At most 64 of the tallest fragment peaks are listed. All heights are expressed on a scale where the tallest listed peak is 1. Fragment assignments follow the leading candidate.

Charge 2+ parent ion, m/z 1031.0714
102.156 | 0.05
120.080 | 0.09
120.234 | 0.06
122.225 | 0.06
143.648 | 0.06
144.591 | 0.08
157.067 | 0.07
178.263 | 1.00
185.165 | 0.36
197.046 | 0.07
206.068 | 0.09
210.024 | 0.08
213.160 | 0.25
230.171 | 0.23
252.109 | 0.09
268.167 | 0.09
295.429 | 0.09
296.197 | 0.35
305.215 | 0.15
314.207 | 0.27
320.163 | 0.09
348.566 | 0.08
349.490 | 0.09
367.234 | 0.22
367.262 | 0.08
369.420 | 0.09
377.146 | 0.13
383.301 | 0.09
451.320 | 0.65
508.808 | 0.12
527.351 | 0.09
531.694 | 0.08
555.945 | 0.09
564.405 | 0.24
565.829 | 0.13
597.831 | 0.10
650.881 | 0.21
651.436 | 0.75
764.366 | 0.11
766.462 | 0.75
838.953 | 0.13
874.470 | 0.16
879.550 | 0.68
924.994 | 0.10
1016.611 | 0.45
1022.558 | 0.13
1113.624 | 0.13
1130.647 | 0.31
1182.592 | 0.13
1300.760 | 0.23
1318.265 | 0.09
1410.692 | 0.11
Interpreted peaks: 120.080 (imm(F)) | 185.165 (a2) | 213.160 (b2) | 252.109 (internal NH) | 296.197 (b3-H2O) | 305.215 (whole tag) | 314.207 (b3) | 320.163 (internal TAF) | 367.234 (b4-H2O) | 377.146 (internal FND) | 451.320 (y1) | 564.405 (y2) | 650.881 (y9 2+) | 651.436 (y3) | 766.462 (y4) | 838.953 (y12 2+) | 874.470 (y13 2+) | 879.550 (y5) | 924.994 (y14 2+) | 1016.611 (y6) | 1022.558 (precursor-NH3 2+) | 1113.624 (y7-NH3) | 1130.647 (y7) | 1182.592 (b11) | 1300.760 (y9) | 1410.692 (b13)
Possible sequences:
  VITAFNDGLNHLDSLK(tmtpro): secure
Modified residues: a TMTpro tag on K16 | Mass error: +2.7 ppm | Intensity explained: 69% | Order not fixed by the main ion series: V1-I2, F5-D7, G8-L9

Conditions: The sample was taken from Mus musculus. Sample conditions: material: heart. The proteins underwent trypsin digestion. The fragmentation method was HCD, and the measurements were made on Orbitrap Fusion Lumos.